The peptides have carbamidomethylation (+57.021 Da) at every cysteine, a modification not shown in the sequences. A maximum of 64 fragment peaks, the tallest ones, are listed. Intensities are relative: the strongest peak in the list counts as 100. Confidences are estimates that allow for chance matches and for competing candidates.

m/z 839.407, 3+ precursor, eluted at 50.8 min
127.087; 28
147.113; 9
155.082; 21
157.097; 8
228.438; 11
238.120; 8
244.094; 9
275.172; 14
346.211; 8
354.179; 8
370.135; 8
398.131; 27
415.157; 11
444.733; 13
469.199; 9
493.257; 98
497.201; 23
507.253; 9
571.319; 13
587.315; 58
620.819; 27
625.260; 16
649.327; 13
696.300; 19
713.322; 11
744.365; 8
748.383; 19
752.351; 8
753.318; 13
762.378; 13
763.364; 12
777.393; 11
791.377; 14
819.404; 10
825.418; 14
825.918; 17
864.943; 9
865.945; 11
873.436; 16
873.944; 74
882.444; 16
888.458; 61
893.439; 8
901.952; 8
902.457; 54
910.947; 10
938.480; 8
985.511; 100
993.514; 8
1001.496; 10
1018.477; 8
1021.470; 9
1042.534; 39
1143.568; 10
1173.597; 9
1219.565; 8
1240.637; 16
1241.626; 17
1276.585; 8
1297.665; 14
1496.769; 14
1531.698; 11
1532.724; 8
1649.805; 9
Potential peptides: {"GNDGAVGAAGPPGPTGPTGPPGFP[Oxidation]GAAGAK": "tentative, 60%", "GNDGAVGAAGPPGPTGPTGPP[Oxidation]GFPGAAGAK": "speculative, 10%"}
Too few site-determining ions to place the modification firmly.
Neutral mass: 2515.199 Da
Matched peaks under the best match: y(1) at 147.113 | y(3) at 275.172 | y(4) at 346.211 | y(7) at 587.315 | y(10) at 888.458 | y(10)²⁺ at 444.733 | y(11) at 985.511 | y(11)²⁺ at 493.257 | y(12) at 1042.534 | y(13) at 1143.568 | y(14) at 1240.637 | y(14)²⁺ at 620.819 | y(15) at 1297.665 | y(15)²⁺ at 649.327 | y(17)²⁺ at 748.383 | y(19)²⁺ at 825.418 | y(20)²⁺ at 873.944 | y(21)²⁺ at 902.457 | b(5) at 415.157 | b(9) at 713.322 | b(13) at 1021.470 | b(15) at 1219.565 | b(16) at 1276.585 | b(19) at 1531.698 | y(20)-H2O²⁺ at 864.943 | y(21)-H2O²⁺ at 893.439 | b(5)-NH3 at 398.131 | b(6)-NH3 at 497.201 | b(8)-NH3 at 625.260 | b(9)-NH3 at 696.300 | b(10)-NH3 at 753.318 | internal-GP-CO at 127.087 | internal-GP at 155.082 | internal-VG at 157.097 | internal-DGA at 244.094 | internal-PPGPTG at 507.253 | y(19)²⁺ isotope at 825.918

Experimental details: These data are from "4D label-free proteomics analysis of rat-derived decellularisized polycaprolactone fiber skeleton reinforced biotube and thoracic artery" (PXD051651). The sample material stems from Rattus norvegicus. The study profiles the proteins in two decellularized rat-derived scaffolds to judge their capacity to induce vascular regeneration as vascular grafts. It compares a decellularized polycaprolactone fiber skeleton reinforced biotube with decellularized thoracic artery using label-free proteomics. Sample details: material: decellularized polycaprolactone fiber reinforced biotube. Digested with trypsin. For these measurements the instrument was Orbitrap Fusion and fragmentation was done by HCD.